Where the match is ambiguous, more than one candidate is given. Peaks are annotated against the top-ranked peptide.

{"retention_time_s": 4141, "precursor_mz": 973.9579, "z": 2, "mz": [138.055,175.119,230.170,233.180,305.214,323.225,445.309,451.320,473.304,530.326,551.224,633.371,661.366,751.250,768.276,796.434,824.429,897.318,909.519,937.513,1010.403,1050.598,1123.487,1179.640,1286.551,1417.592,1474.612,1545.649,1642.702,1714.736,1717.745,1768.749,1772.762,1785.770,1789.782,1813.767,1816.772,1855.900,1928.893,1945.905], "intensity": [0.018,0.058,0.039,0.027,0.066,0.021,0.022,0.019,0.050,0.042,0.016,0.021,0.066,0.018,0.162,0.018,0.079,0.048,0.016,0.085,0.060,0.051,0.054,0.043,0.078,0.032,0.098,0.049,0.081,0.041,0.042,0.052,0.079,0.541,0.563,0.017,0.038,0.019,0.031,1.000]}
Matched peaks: 768.28 y6, 1474.61 y12, 937.51 b6, 824.43 b5, 1286.55 y10, 661.37 b4, 305.21 cleaved tag, 1010.40 y8, 175.12 y1, 1123.49 y9, 1050.60 b7, 473.30 b2, 1545.65 y13, 897.32 y7, 1179.64 b8, 530.33 b3, 1417.59 y11, 445.31 a2, 633.37 a4, 796.43 a5, 751.25 y6-NH3, 551.22 y4, 909.52 a6
Leading candidate: (+304.21)-PAGMYLLEGC(+57.02)SC(+57.02)ER
Confidence in the match: very strong, 99%
Not ruled out: n/a
PTMs: a TMTpro tag on the N-terminus, carbamidomethylation on C10 and carbamidomethylation on C12; Mass error: -0.4 ppm; Matched intensity: 32%; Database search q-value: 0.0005; Organism: Rattus norvegicus; Observed mass: 1945.901 Da; Stretches of unproven order: G9-C10, S11-E13

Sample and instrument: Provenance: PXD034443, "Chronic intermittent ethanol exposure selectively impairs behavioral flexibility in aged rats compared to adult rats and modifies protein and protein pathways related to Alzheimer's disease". Source organism: Rattus norvegicus. The sample: material: hippocampus; time: aged (70 weeks old at start); tmt mix: ethanol gavage and water gavage rats; fraction: 3. The protein sample was treated with trypsin for digestion. Data acquired on Q Exactive HF.